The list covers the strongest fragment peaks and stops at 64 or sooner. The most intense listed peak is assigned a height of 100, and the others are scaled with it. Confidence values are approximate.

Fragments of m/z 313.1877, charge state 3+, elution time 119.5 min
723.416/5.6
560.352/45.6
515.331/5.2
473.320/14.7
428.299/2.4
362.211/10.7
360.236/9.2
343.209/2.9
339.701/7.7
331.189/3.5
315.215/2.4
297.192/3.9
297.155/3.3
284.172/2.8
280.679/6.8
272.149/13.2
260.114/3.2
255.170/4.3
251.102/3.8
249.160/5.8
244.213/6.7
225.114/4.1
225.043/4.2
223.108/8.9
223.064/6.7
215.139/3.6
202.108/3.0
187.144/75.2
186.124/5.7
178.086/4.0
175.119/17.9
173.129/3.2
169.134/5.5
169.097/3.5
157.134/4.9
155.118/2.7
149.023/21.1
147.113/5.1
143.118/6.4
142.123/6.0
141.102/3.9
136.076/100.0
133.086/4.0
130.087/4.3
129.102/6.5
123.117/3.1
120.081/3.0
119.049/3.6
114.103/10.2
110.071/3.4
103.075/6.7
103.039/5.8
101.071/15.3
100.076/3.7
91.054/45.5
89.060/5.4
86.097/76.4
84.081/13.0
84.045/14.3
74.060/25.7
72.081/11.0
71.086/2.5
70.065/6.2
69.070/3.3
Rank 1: TIYSIK[Carbamidomethyl]R
ID confidence: 90%
Share of listed intensity explained: 56%
Bonds covered: 5 of 6
From protein: Chaperone protein DnaK (dnaK, P55994)
Measured neutral mass: 936.541 Da
Residues whose order the peaks leave open: T1-I2
What each peak is:
| m/z | ion |
|---|---|
| 74.06 | a1 |
| 86.10 | imm. L/I |
| 136.08 | imm. Y |
| 175.12 | y1 |
| 187.14 | a2 |
| 215.14 | b2 |
| 223.11 | internal YS-CO |
| 251.10 | internal YS |
| 280.68 | y4++ |
| 343.21 | y2-NH3 |
| 360.24 | y2 |
| 362.21 | y5++ |
| 473.32 | y3 |
| 560.35 | y4 |
| 723.42 | y5 |

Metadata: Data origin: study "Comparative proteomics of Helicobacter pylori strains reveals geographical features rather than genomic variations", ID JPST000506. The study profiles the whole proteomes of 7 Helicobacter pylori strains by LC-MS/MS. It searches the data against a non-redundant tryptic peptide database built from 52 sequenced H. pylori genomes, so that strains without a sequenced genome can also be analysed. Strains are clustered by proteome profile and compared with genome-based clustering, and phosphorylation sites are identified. Experimental condition: organism: Helicobacter pylori. Protease for the digest: trypsin.